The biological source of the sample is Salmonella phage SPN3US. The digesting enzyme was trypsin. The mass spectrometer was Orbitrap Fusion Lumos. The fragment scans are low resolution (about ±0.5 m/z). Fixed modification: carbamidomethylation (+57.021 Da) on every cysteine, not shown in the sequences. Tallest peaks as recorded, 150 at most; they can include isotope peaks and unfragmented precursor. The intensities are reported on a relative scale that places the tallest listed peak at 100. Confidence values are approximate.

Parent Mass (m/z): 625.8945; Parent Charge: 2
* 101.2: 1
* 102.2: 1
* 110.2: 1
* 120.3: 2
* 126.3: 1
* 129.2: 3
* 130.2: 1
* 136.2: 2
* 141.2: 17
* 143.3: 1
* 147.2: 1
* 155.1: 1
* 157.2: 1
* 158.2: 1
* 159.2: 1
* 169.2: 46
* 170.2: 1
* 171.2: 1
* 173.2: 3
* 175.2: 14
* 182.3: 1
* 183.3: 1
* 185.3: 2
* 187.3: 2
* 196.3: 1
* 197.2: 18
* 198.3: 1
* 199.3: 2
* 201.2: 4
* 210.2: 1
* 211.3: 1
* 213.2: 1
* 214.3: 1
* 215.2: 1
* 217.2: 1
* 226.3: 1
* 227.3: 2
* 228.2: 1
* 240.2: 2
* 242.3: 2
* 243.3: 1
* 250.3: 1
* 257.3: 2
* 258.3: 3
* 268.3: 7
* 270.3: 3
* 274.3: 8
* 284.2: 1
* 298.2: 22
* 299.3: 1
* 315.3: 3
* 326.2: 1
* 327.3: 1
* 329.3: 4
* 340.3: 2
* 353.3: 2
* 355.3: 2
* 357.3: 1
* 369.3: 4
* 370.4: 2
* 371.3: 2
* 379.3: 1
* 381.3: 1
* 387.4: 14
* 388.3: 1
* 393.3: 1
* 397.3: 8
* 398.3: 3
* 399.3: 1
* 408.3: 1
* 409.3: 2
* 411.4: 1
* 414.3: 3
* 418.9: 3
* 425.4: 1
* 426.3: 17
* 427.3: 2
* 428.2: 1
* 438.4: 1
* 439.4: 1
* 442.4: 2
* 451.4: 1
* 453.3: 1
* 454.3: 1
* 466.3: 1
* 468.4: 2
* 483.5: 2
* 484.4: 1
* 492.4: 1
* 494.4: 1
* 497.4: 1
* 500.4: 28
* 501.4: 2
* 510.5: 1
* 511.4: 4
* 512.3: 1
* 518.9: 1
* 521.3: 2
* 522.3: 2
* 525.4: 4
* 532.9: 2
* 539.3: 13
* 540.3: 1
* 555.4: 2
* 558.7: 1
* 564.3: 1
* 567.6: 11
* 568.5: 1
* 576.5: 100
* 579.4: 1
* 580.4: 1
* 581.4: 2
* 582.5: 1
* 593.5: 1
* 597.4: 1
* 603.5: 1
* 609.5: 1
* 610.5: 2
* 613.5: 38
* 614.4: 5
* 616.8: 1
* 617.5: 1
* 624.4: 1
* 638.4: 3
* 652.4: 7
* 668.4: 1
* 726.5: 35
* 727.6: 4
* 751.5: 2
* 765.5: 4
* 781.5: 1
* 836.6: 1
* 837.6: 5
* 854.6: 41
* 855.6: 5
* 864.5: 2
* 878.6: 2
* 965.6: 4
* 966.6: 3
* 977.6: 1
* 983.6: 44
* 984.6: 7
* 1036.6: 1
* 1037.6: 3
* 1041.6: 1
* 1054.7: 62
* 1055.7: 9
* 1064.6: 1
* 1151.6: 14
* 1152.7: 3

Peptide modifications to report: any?
No, there is none to report.

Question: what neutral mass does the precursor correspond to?
The neutral mass is 1249.774 Da, from (m/z − 1.00728) × 2.

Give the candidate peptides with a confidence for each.
VPAEQLILLVR
Assignment confidence: very high, 99%

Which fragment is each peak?
| m/z | ion |
|---|---|
| 169.2 | a2+ |
| 175.2 | y1+ |
| 197.2 | b2+ |
| 240.2 | a3+ |
| 257.3 | y2-NH3+ |
| 268.3 | b3+ |
| 274.3 | y2+ |
| 387.4 | y3+ |
| 388.3 | y3+ iso1 |
| 397.3 | b4+ |
| 398.3 | b4+ iso1 |
| 500.4 | y4+ |
| 501.4 | y4+ iso1 |
| 525.4 | b5+ |
| 567.6 | y10-H2O++ |
| 576.5 | y10++ |
| 610.5 | a6+ |
| 613.5 | y5+ |
| 614.4 | y5+ iso1 |
| 638.4 | b6+ |
| 726.5 | y6+ |
| 727.6 | y6+ iso1 |
| 751.5 | b7+ |
| 837.6 | y7-NH3+ |
| 854.6 | y7+ |
| 855.6 | y7+ iso1 |
| 965.6 | y8-H2O+ |
| 983.6 | y8+ |
| 984.6 | y8+ iso1 |
| 1037.6 | y9-NH3+ |
| 1054.7 | y9+ |
| 1055.7 | y9+ iso1 |
| 1151.6 | y10+ |
| 1152.7 | y10+ iso1 |

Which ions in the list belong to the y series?
y1, y2, y3, y4, y5, y6, y7, y8, y9 and y10.

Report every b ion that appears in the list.
b2, b3, b4, b5, b6 and b7.

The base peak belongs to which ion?
That peak, m/z 576.5, is y10++: the last 10 residues (PAEQLILLVR), charge 2+.